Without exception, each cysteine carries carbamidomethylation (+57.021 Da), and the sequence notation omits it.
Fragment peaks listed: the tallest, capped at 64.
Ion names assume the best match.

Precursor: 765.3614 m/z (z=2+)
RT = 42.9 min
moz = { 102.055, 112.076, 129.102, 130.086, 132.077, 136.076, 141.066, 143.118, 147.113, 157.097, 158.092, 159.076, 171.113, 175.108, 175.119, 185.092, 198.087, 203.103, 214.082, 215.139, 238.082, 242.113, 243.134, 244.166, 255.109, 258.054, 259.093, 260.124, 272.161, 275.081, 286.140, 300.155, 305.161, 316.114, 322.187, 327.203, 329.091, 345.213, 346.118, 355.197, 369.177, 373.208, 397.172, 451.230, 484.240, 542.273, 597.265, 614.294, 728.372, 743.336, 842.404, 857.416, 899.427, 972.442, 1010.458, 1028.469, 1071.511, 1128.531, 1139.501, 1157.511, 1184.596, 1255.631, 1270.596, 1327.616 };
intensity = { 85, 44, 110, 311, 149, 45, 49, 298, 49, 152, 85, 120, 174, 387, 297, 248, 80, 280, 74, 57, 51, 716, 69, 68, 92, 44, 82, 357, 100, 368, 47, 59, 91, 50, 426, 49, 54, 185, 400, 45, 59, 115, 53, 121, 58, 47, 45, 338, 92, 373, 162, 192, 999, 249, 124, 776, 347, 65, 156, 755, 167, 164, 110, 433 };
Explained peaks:
175.119 → y1 +R
322.187 → y2 +F
451.230 → y3 +E
614.294 → y4 +Y
743.336 → y5 +E
842.404 → y6 +V
899.427 → y7 +G
1028.469 → y8 +E
1157.511 → y9 +E
1270.596 → y10 +L
1327.616 → y11 +G
203.103 → b2 +TT
260.124 → b3 +G
373.208 → b4 +L
158.092 → y1-NH3
305.161 → y2-NH3
597.265 → y4-NH3
1010.458 → y8-H2O
1139.501 → y9-H2O
185.092 → b2-H2O
242.113 → b3-H2O
355.197 → b4-H2O
484.240 → b5-H2O
175.108 → a2
345.213 → a4
129.102 → internal GV-CO
141.066 → internal TG-H2O
143.118 → internal GL-CO
157.097 → internal GV
159.076 → internal TG
171.113 → internal GL
215.139 → internal LE-CO
243.134 → internal LE
259.093 → internal EE
272.161 → internal TGL
286.140 → internal EGV
300.155 → internal GLE
316.114 → internal EEG
102.055 → Imm-E
136.076 → Imm-Y
Assignment: TTGLEEGVEYEFR [99%]
Modifications: none
Chemical formula: C67H100N16O25
Precursor error: +2.4 ppm
Explained intensity: 74%
Order not shown by the fragments: none

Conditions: Sample origin: Homo sapiens. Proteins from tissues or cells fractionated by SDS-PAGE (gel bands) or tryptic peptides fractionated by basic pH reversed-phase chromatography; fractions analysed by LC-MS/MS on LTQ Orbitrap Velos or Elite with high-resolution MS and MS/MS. Conditions of this sample: clinical group: histologically normal; time: adult; material: heart; extract: SDS-PAGE gel protein fractionation; method: gel fractionation, LTQ Orbitrap Velos; fraction: 01. The protease here was trypsin. The data were collected using HCD fragmentation.